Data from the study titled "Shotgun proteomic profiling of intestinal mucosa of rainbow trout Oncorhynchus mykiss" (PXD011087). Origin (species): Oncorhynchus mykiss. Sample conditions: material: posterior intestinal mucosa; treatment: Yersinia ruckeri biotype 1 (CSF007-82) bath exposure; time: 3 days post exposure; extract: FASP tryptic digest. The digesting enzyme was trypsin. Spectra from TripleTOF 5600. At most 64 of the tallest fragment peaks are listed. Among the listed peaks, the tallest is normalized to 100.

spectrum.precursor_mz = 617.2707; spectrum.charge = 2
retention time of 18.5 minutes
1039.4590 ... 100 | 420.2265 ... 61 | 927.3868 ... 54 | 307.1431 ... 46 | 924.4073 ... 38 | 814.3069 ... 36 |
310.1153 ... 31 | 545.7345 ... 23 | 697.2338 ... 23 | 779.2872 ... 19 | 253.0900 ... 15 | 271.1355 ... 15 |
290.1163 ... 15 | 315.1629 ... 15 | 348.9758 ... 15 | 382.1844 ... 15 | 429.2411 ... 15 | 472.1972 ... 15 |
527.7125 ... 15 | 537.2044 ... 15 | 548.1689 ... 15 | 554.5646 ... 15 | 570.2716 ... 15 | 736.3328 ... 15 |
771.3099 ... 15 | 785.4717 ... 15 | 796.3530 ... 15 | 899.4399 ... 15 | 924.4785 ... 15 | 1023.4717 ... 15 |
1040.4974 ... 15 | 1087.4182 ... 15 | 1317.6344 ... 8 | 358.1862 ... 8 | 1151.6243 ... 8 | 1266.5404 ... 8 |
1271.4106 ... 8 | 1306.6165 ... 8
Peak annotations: 307.1431 (y2 +C[Carbamidomethyl]K) | 420.2265 (y3 +I) | 1039.4590 (y9) | 310.1153 (b3 +GHD) | 814.3069 (b8) | 927.3868 (b9 +I) | 1087.4182 (b10 +C[Carbamidomethyl]) | 290.1163 (y2-NH3) | 697.2338 (b7-H2O)
Hits:
1. GHDSTC[Carbamidomethyl]GVIC[Carbamidomethyl]K | 99%
Calculated monoisotopic mass: 1232.5278 Da
Error: -0.8 ppm
Explained intensity: 47%
Bonds covered: 5 of 10